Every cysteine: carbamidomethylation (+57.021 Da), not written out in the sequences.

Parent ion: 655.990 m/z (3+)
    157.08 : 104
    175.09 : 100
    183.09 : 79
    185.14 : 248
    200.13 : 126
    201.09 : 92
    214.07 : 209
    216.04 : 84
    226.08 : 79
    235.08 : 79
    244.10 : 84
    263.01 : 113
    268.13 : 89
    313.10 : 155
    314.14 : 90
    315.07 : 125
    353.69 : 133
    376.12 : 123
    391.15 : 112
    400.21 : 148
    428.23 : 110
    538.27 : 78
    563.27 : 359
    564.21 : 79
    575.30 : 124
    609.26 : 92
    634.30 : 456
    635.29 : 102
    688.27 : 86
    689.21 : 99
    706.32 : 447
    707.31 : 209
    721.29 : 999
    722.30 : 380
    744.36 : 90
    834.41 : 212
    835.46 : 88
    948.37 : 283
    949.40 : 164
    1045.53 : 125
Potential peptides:
#1 LAQDFLDSQNLSAYNTR(+10.01) | 99%
Calculated mass: 1964.9467 Da; Backbone bonds with an ion: 10 of 16; Source protein: Dipeptidyl peptidase 3 (DPP3, Q9NY33); Protein positions: 183-199; Measured neutral mass: 1964.948 Da
Annotated peaks: a2 (157.08), y1 or b2 (185.14), y2-H2O (268.13), b3 (313.10), y3 (400.21), b4 (428.23), y4 (563.27), y4 M+1 (564.21), b5 (575.30), y5 (634.30), y5 M+1 (635.29), b6 (688.27), y6 (721.29), y6 M+1 (722.30), y7 (834.41), y7 M+1 (835.46), y8 (948.37), y8 M+1 (949.40)

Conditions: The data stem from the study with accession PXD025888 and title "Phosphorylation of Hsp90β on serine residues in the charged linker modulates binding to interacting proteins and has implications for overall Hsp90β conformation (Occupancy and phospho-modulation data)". Sampled organism(s): Homo sapiens. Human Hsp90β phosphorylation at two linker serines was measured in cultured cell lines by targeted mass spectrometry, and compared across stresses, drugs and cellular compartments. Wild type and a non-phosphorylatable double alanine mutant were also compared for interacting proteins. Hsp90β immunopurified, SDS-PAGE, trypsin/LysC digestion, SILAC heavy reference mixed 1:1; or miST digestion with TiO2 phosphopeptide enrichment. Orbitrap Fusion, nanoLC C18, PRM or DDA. Which instrument? Orbitrap Fusion. Fragment tolerance: 0.5 m/z.